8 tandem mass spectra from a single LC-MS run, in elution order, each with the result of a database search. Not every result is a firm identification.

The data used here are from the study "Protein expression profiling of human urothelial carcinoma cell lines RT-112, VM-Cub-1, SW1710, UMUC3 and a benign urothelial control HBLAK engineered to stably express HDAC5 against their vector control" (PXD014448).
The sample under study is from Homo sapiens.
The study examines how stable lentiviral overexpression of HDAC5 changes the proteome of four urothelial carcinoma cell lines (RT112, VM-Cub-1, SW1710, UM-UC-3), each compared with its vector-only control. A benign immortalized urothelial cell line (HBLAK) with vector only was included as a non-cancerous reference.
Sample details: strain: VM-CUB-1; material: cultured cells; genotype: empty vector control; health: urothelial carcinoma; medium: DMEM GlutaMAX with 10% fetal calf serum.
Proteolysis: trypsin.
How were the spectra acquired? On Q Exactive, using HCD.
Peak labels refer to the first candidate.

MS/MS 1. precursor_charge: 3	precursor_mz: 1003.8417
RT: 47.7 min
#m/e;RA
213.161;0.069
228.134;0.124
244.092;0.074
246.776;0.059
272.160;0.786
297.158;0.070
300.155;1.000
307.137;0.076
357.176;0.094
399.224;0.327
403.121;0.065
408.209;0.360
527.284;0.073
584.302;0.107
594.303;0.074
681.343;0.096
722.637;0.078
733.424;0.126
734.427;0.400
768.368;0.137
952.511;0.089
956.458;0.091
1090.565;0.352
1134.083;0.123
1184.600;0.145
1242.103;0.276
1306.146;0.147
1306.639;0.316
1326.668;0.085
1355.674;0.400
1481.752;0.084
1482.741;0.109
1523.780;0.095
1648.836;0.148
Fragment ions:
y(4) 408.209
y(6) 594.303
y(7) 681.343
y(8) 768.368
y(10) 952.511
y(16) 1523.780
y(23)^2 1090.565
y(24)^2 1134.083
y(25)^2 1184.600
y(26)^2 1242.103
y(27)^2 1306.146
y(28)^2 1355.674
b(2) 300.155
b(3) 399.224
b(4) 527.284
b(19)-H2O^2 956.458
a(2) 272.160
int(VQ) 228.134
int(QD) 244.092
int(EVQ) 357.176
y(27)^2 M+1 1306.639
Best match: (cam)-IEVQDTSGGTTALRPSASTQALSSSVSSSK (prob. 0.35)

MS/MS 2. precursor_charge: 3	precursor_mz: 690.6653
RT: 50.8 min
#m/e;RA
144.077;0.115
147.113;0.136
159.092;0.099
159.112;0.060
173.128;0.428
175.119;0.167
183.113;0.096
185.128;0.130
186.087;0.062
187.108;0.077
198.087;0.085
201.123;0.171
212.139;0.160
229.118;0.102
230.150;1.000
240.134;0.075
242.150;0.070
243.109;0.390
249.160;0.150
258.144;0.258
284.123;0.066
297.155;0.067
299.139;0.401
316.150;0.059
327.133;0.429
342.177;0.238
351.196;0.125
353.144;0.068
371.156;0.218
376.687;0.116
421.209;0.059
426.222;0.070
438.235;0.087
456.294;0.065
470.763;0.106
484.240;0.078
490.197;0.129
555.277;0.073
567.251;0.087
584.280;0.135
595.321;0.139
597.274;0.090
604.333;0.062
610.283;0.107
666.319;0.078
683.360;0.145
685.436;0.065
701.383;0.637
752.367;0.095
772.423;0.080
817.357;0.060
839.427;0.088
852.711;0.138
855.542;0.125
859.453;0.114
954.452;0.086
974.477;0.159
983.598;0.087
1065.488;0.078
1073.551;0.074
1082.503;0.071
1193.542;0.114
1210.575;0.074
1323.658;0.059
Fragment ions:
y(1) 147.113
y(3) 438.235
y(5) 610.283
y(7) 839.427
y(8) 954.452
y(9) 1082.503
y(10) 1210.575
y(11) 1323.658
b(2) 258.144
b(3) 421.209
y(9)-NH3 1065.488
y(10)-NH3 1193.542
y(10)-NH3^2 597.274
b(2)-H2O 240.134
a(2) 230.150
int(YYY) 490.197
Best match: (cam)-SLYYYIQQDTKGDYQK (prob. 0.50)

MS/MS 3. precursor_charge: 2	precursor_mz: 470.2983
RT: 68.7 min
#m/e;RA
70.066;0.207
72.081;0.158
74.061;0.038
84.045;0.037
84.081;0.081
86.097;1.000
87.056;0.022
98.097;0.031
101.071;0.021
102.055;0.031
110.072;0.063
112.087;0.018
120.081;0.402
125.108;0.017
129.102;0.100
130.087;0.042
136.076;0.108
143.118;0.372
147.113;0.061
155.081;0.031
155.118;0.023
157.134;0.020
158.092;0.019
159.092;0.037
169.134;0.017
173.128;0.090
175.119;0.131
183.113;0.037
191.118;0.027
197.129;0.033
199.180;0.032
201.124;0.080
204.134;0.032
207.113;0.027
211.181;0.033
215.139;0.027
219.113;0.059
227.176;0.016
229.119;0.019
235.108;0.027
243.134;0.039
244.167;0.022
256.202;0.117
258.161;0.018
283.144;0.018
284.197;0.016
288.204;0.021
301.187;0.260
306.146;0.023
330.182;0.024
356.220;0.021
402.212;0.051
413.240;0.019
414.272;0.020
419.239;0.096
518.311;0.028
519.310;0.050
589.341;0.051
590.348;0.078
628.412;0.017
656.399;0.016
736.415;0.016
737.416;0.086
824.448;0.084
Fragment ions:
y(1) 147.113
y(2) 204.134
y(3) 301.187
y(4) 414.272
y(6) 656.399
b(2) 284.197
b(3) 413.240
y(1)-H2O 129.102
y(1)-NH3 130.087
a(1) 143.118
a(2) 256.202
int(PG) 155.081
int(LL-CO) 199.180
int(LE-CO) 215.139
int(LL) 227.176
int(LE) 243.134
int(LEL) 356.220
P immonium 70.066
E-H2O immonium 84.045
K-NH3 immonium 84.081
L/I immonium 86.097
E immonium 102.055
Best match: (cam)-LLELLPGK (prob. 0.75)

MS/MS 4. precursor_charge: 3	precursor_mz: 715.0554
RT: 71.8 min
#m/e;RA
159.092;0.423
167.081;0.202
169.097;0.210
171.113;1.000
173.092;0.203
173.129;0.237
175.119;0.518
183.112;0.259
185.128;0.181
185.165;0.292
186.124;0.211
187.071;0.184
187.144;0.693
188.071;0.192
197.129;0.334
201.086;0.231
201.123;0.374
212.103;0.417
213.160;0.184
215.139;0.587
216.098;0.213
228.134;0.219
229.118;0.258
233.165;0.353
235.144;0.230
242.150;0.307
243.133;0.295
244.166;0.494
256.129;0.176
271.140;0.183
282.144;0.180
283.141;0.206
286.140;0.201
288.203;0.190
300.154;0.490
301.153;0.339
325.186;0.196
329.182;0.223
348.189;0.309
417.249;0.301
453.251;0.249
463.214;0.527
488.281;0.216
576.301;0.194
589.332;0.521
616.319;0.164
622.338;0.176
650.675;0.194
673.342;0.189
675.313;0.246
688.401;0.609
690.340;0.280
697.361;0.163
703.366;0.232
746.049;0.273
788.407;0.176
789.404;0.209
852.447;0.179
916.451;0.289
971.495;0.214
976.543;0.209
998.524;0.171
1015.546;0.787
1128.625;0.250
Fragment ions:
y(4) 417.249
y(5) 488.281
y(6) 589.332
y(7) 688.401
y(11) 1015.546
b(2) 301.153
b(5) 675.313
b(6) 788.407
b(7) 916.451
b(9) 1128.625
y(2)-NH3 201.123
y(3)-NH3 329.182
y(11)-NH3 998.524
b(2)-H2O 283.141
int(IGG) 228.134
int(GNV) 271.140
int(PNL) 325.186
int(PNLQ) 453.251
Best match: (cam)-DKYPNLQVIGGNVVTAAQAK (prob. 0.35)

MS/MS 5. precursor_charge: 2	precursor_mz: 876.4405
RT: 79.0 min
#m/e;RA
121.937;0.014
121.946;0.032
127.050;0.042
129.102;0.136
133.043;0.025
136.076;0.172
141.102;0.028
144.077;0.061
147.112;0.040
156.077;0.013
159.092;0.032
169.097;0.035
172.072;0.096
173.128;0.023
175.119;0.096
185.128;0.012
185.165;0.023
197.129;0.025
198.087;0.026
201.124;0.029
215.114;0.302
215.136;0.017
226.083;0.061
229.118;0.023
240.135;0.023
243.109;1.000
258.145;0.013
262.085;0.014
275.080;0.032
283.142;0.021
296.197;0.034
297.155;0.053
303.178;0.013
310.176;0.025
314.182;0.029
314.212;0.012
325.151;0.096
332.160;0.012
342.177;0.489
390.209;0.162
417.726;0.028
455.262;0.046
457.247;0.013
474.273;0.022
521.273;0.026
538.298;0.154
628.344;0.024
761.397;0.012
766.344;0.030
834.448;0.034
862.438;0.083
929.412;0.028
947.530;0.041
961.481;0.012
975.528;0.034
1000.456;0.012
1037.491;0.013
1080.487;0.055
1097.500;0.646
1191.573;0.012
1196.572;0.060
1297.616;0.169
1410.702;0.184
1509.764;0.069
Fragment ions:
y(1) 175.119
y(2) 303.178
y(3) 390.209
y(6) 766.344
y(7) 929.412
y(8) 1000.456
y(9) 1097.500
y(10) 1196.572
y(11) 1297.616
y(12) 1410.702
y(13) 1509.764
b(1) 172.072
b(2) 243.109
b(3) 342.177
b(4) 455.262
b(2)-NH3 226.083
b(3)-NH3 325.151
b(5)-H2O 538.298
a(1) 144.077
a(2) 215.114
a(3) 314.182
int(PA-CO) 141.102
int(PA) 169.097
int(TV-CO) 173.128
int(VP) 197.129
int(TV) 201.124
int(PAY) 332.160
Y immonium 136.076
Best match: (cam)-NAVITVPAYFNDSQR (prob. 0.90)

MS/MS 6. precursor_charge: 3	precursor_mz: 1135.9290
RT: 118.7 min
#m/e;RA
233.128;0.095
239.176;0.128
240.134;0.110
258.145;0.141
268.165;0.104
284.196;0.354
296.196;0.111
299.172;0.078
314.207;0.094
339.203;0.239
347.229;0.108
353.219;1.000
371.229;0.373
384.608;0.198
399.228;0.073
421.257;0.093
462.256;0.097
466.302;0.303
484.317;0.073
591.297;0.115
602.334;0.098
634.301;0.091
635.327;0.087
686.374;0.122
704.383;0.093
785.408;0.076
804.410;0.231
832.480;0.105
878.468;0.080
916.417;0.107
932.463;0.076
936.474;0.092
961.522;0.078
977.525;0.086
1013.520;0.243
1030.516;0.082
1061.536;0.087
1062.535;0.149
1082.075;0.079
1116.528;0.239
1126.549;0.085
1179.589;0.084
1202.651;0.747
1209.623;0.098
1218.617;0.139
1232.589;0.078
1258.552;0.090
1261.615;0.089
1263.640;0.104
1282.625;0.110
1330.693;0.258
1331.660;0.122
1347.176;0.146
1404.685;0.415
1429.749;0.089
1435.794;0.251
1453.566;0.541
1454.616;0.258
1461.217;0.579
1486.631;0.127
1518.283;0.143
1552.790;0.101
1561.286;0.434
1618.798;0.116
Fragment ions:
y(3) 347.229
y(4) 462.256
y(5) 591.297
y(6) 704.383
y(7) 832.480
y(8) 961.522
y(12) 1435.794
y(23)^2 1347.176
y(24)^2 1404.685
y(25)^2 1461.217
y(27)^2 1561.286
b(3) 284.196
b(4) 371.229
b(5) 484.317
y(6)-H2O 686.374
y(10)-H2O^2 602.334
y(21)-NH3^2 1209.623
y(27)-NH3^2 1552.790
b(4)-H2O 353.219
b(5)-H2O 466.302
int(EK-H2O) 240.134
int(EK) 258.145
int(IIS-H2O) 296.196
int(IIS) 314.207
Best match: GIISILDEEC(cam)LRPGEATDLTFLEKLEDTVK with an M+1 precursor (prob. 0.90)

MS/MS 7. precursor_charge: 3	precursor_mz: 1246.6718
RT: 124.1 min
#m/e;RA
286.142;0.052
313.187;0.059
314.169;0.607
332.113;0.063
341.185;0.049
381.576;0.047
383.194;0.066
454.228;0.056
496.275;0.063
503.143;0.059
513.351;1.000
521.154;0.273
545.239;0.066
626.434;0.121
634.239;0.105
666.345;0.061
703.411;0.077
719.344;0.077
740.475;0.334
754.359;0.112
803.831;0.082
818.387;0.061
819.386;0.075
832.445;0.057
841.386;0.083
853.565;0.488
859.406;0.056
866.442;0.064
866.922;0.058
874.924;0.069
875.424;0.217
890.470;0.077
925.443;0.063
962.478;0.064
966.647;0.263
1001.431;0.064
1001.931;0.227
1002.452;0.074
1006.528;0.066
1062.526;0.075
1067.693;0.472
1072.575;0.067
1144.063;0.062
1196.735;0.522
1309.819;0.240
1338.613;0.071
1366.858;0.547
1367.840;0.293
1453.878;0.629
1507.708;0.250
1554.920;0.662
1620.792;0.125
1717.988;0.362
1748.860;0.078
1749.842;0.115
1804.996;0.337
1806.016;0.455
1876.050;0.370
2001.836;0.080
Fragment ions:
y(4) 513.351
y(5) 626.434
y(6) 740.475
y(7) 853.565
y(8) 966.647
y(9) 1067.693
y(10) 1196.735
y(11) 1309.819
y(13) 1453.878
y(14) 1554.920
y(15) 1717.988
y(17) 1876.050
b(3) 314.169
b(8) 859.406
b(13) 1507.708
b(13)^2 754.359
b(14) 1620.792
b(15) 1748.860
b(15)^2 874.924
b(8)-H2O 841.386
int(QLA) 313.187
b(15)^2 M+1 875.424
Best match: IAELC(cam)ANSIKDYELQLASYTSGLETLLNIPIKR with an M+1 precursor (prob. 0.95)

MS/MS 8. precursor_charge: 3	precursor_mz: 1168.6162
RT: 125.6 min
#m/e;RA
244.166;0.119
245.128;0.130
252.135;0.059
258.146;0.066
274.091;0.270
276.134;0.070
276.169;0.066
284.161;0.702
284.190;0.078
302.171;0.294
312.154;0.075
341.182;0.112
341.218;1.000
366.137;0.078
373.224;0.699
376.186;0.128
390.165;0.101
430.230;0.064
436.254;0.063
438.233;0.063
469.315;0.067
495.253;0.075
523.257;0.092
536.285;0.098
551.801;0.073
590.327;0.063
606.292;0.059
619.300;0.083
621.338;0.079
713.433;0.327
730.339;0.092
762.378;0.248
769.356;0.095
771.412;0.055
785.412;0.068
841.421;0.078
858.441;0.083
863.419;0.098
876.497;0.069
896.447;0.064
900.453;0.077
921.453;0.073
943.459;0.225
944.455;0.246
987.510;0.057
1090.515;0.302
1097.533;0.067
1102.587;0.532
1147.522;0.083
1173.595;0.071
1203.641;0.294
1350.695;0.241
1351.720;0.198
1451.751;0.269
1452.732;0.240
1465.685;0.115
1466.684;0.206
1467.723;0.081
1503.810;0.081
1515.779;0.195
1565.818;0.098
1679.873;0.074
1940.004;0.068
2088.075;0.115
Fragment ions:
y(2) 244.166
y(3) 341.218
y(4) 469.315
y(6) 713.433
y(7) 876.497
y(9) 1102.587
y(9)^2 551.801
y(10) 1203.641
y(12) 1451.751
y(14) 1679.873
y(16) 1940.004
b(3) 302.171
b(3)-H2O 284.161
int(PF) 245.128
int(GPP) 252.135
int(FK) 276.169
int(PGSV) 341.182
int(PFK) 373.224
int(FLD) 376.186
int(PEY) 390.165
int(PPGSV) 438.233
int(FFLD) 523.257
int(YPFK) 536.285
int(PEYPFK) 762.378
Best match: STILGPPGSVYEGGVFFLDITFTPEYPFKPPK with an M+3 precursor (prob. 0.90)